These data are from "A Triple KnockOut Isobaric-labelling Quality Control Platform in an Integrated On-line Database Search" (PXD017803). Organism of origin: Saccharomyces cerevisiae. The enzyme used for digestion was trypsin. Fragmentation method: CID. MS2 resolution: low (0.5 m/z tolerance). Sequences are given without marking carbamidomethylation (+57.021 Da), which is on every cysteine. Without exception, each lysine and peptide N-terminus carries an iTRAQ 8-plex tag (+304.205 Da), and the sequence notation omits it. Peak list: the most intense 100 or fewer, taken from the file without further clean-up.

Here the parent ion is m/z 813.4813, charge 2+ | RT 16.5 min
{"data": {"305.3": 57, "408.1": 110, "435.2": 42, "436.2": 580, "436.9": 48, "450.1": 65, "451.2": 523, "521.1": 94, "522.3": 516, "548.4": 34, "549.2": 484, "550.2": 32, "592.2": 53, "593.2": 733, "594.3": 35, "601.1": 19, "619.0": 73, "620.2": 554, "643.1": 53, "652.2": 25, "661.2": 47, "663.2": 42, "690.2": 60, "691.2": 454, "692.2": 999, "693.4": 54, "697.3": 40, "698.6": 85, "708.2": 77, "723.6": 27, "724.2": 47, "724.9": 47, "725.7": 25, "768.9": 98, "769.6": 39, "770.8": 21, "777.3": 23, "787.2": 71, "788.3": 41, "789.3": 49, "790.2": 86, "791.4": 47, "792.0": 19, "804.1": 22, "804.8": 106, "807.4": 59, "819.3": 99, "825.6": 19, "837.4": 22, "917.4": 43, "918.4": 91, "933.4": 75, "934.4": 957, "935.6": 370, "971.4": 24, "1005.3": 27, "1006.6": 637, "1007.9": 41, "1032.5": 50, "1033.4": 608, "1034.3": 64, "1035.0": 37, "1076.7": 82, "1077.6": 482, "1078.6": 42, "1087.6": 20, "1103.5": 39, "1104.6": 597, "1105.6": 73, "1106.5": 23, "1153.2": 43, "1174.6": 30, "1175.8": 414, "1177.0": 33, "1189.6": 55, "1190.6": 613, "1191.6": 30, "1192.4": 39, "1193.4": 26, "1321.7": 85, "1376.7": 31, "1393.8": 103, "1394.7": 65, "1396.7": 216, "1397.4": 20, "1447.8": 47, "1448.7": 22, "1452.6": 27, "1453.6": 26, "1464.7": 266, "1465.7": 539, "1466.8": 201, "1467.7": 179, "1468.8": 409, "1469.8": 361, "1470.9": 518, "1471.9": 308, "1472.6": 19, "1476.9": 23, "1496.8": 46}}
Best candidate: MLAAQDVAAK (99%)
Mods: only the fixed ones
Monoisotopic mass: 1624.9432 Da
Matched intensity: 62%
Identified fragments: a1+ (408.1), b1+ (436.2), y1+ (451.2), a2+ (521.1), y2+ (522.3), b2+ (549.2), b2+ isotope (550.2), y3+ (593.2), y3+ isotope (594.3), b3+ (620.2), b4+ (691.2), y4+ (692.2), y4+ isotope (693.4), y5-H2O+ (789.3), y5+ (807.4), b5+ (819.3), y6-NH3+ (918.4), b6+ (934.4), y7+ (1006.6), b7+ (1033.4), b7+ isotope (1034.3), y8+ (1077.6), y8+ isotope (1078.6), b8-NH3+ (1087.6), b8+ (1104.6), b8+ isotope (1105.6), b9+ (1175.8), y9+ (1190.6), y9+ isotope (1191.6)